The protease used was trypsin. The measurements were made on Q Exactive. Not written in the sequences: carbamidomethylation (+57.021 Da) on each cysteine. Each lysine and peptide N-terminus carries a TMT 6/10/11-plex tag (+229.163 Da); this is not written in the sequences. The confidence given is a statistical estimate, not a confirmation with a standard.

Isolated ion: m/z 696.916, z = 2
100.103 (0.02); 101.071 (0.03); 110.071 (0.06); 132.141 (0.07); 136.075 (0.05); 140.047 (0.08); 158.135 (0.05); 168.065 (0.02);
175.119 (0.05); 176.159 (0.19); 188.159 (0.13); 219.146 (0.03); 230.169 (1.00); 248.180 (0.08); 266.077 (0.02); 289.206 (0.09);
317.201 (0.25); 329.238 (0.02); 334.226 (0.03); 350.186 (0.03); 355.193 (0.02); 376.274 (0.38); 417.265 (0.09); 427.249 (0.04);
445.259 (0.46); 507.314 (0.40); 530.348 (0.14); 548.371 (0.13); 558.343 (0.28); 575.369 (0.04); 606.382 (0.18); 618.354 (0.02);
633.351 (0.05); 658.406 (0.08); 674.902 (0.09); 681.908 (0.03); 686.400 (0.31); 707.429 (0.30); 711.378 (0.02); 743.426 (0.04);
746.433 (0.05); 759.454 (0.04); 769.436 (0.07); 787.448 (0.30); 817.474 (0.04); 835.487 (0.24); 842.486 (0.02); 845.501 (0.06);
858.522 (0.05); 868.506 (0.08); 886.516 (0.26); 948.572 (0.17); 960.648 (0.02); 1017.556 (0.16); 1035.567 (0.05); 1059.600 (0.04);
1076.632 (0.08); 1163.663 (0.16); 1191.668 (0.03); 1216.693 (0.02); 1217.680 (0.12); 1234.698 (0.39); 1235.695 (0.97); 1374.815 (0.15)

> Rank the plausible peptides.
SQLQTVMK, probability 99%

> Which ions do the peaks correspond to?
immonium Q = 101.071; cleaved tag = 230.169; a1 = 289.206; b1 = 317.201; y1 = 376.274; a2 = 417.265; b2-H2O = 427.249; b2 = 445.259; y2 = 507.314; a3 = 530.348; b3 = 558.343; y3 = 606.382; a4 = 658.406; b4 = 686.400; y4 = 707.429; a5 = 759.454; b5-H2O = 769.436; b5 = 787.448; y5-H2O = 817.474; y5 = 835.487; a6 = 858.522; b6-H2O = 868.506; b6 = 886.516; y6 = 948.572; b7 = 1017.556; y7-NH3 = 1059.600; y7 = 1076.632

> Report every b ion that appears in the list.
b1, b2, b3, b4, b5, b6 and b7.

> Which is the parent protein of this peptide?
HEPN domain-containing protein (NEMVEDRAFT_v1g199235, A7RMC3), residues 2091 to 2098.